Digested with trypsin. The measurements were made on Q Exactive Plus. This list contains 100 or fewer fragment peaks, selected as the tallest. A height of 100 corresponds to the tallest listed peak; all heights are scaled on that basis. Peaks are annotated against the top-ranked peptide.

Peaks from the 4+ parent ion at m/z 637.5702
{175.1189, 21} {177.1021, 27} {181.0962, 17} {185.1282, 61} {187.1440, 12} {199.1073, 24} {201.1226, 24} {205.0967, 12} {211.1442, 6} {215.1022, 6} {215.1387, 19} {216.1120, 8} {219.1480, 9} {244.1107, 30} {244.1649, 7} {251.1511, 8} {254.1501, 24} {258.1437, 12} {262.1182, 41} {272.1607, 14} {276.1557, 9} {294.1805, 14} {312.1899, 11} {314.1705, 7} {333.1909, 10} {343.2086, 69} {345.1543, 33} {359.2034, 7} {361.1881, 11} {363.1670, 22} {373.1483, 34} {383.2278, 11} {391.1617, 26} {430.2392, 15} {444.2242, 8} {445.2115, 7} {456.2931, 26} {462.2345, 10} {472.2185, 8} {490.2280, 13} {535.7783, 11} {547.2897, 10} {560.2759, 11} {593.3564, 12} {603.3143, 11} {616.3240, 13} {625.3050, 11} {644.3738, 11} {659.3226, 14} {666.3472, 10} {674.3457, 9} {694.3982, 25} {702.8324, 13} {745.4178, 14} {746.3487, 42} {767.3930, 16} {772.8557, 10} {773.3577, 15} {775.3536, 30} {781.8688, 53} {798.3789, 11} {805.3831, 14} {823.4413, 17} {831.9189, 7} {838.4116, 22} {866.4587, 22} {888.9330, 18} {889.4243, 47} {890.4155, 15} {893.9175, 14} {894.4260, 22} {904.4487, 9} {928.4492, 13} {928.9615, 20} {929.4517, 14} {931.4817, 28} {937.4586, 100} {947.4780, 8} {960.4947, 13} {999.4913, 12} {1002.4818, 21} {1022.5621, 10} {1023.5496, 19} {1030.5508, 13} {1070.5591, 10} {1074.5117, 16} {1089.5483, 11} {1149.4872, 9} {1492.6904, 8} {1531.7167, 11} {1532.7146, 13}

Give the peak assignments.
175.1189 is y_1 | 185.1282 is b_2 | 254.1501 is internal LAS-H2O | 262.1182 is internal GGF | 272.1607 is internal LAS | 294.1805 is internal PTL-H2O | 312.1899 is internal PTL | 314.1705 is b_3 | 343.2086 is y_3 | 361.1881 is internal GGFV | 383.2278 is internal PTLA | 391.1617 is internal EGGF | 456.2931 is y_4 | 593.3564 is y_5 | 625.3050 is y_17^3 | 659.3226 is y_11^2 | 674.3457 is b_7 | 694.3982 is y_6 | 702.8324 is y_12^2 | 746.3487 is y_13^2 | 772.8557 is y_14-H2O^2 | 773.3577 is y_14-NH3^2 | 781.8688 is y_14^2 | 823.4413 is y_7 | 838.4116 is y_15^2 | 888.9330 is y_16^2 | 928.4492 is y_17-H2O^2 | 937.4586 is y_17^2 | 960.4947 is y_8 | 1089.5483 is y_9

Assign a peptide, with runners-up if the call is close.
AIEGGFVPTLASSNNEHETHLPAR
Chance of being right: 0.99
Could also be: none found

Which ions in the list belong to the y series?
y1, y3, y4, y5, y6, y7, y8, y9, y11, y12, y13, y14, y15, y16 and y17.

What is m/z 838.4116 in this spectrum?
The peak at m/z 838.4116 is y_15^2: the last 15 residues (LASSNNEHETHLPAR), charge 2+.

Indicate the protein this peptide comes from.
Protein-tyrosine-phosphatase MKP1 (MKP1, Q9C5S1), residues 426 to 449; the same sequence is also encoded elsewhere (other genes: 4).